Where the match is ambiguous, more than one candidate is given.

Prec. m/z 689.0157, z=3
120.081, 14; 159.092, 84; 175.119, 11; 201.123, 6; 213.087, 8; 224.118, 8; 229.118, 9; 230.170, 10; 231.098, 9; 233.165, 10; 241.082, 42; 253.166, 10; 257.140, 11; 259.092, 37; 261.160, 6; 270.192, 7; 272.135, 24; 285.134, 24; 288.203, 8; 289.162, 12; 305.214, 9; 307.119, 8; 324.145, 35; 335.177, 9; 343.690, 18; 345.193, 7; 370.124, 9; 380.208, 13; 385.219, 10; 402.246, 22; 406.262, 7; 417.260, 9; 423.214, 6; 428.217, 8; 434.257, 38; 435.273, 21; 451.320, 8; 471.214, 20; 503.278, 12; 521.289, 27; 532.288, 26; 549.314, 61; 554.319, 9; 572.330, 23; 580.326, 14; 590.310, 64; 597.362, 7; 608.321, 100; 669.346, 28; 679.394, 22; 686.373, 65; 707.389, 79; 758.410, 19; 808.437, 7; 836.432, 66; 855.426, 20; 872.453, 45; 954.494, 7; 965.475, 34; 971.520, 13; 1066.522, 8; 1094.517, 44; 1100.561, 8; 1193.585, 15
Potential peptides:
  (+304.21)-ESSVEEEVWHFLRN (0.99)
Precursor error: +0.8 ppm
Matched intensity: 88%
Measured neutral mass: 2064.025 Da
Residues whose order the peaks leave open: R13-N14
Interpreted peaks: 289.162 y2 | 402.246 y3 | 549.314 y4 | 686.373 y5 | 343.690 y5++ | 872.453 y6 | 971.520 y7 | 1100.561 y8 | 434.257 b1 | 521.289 b2 | 608.321 b3 | 707.389 b4 | 836.432 b5 | 965.475 b6 | 1094.517 b7 | 1193.585 b8 | 272.135 y2-NH3 | 385.219 y3-NH3 | 532.288 y4-NH3 | 669.346 y5-NH3 | 335.177 y5-NH3++ | 855.426 y6-NH3 | 428.217 y6-NH3++ | 954.494 y7-NH3 | 503.278 b2-H2O | 590.310 b3-H2O | 406.262 a1 | 580.326 a3 | 679.394 a4 | 808.437 a5 | 1066.522 a7 | 201.123 int. VE-CO | 229.118 int. VE | 231.098 int. EE-CO | 233.165 int. FL-CO | 241.082 int. EE-H2O | 257.140 int. HF-CO | 259.092 int. EE | 261.160 int. FL | 270.192 int. LR | 285.134 int. HF | 324.145 int. WH | 417.260 int. FLR | 423.214 int. VWH | 471.214 int. WHF | 554.319 int. HFLR | 120.081 imm F | 159.092 imm W | 305.214 cleaved tag

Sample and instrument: Sample from Rattus norvegicus. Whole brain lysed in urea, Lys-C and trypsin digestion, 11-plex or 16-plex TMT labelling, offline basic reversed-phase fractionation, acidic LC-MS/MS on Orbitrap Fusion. Sample details: material: whole brain. Cleaved with trypsin. Run on Orbitrap Fusion, fragmented with HCD.